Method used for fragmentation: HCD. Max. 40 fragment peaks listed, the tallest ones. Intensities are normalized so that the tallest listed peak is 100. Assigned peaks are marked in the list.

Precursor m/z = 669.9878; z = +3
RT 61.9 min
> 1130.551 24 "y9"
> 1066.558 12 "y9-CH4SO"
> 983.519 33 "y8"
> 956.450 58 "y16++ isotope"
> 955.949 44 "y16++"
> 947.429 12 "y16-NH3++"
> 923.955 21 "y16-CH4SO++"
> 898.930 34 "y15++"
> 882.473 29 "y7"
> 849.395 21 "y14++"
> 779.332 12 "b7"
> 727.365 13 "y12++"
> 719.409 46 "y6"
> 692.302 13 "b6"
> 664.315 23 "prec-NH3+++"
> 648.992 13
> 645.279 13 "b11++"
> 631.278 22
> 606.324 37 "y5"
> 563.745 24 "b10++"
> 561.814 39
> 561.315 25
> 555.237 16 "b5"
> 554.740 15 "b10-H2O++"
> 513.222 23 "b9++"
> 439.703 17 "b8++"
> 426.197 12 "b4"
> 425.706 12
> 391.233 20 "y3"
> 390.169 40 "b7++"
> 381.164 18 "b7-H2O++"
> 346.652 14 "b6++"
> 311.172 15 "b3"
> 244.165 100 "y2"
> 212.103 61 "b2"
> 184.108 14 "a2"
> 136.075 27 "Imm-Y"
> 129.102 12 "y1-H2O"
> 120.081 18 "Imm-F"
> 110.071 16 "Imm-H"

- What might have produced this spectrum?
  PNVDEHSVM[Oxidation]TYLSQFPK (confidence 0.99)

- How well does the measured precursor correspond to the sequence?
  We calculate m/z 669.9875, so the error is +0.4 ppm.

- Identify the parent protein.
  Filamin-A (FLNA, P21333), residues 250 to 266 (other genes whose proteins hold it: 1).

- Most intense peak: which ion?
  Ion: y2. m/z: 244.165. Corresponds to the last 2 residues (PK), charge 1+.